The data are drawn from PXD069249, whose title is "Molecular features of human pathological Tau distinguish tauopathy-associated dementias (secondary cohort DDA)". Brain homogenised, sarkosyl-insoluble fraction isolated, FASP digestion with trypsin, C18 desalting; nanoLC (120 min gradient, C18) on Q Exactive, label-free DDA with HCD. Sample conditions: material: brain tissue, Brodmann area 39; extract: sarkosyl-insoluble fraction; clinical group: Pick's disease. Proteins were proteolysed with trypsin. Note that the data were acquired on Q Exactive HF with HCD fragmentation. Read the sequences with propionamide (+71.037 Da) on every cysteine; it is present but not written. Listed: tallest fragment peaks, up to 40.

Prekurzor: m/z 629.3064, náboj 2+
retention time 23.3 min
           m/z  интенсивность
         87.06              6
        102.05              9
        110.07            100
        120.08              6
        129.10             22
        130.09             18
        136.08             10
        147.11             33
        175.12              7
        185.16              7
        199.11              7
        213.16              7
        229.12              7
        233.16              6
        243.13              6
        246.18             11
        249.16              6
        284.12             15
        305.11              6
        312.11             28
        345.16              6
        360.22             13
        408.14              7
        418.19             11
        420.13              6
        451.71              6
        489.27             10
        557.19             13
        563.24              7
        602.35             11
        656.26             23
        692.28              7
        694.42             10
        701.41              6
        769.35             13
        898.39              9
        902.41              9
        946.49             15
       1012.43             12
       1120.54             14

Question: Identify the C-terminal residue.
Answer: K = lysine.

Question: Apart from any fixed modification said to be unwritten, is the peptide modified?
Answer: No reportable modification.

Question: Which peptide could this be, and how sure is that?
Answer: HCNMVLENVK - high, 99%

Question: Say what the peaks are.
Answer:
110.07  immonium H
147.11  y1
312.11  b2
656.26  b5
129.10  y1-18
130.09  y1-17
946.49  y8
284.12  a2
1120.54  y9
360.22  y3
769.35  b6
557.19  b4
1012.43  b8
246.18  y2
602.35  y5
489.27  y4
102.05  immonium E
898.39  b7
185.16  internal-VL-28
408.14  b3-18
213.16  internal-VL
243.13  internal-LE
87.06  immonium N
420.13  internal-CNM
701.41  y6
345.16  internal-NMV

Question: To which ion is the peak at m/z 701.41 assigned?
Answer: Identity of m/z 701.41: y6 - the last 6 residues (VLENVK), charge 1+.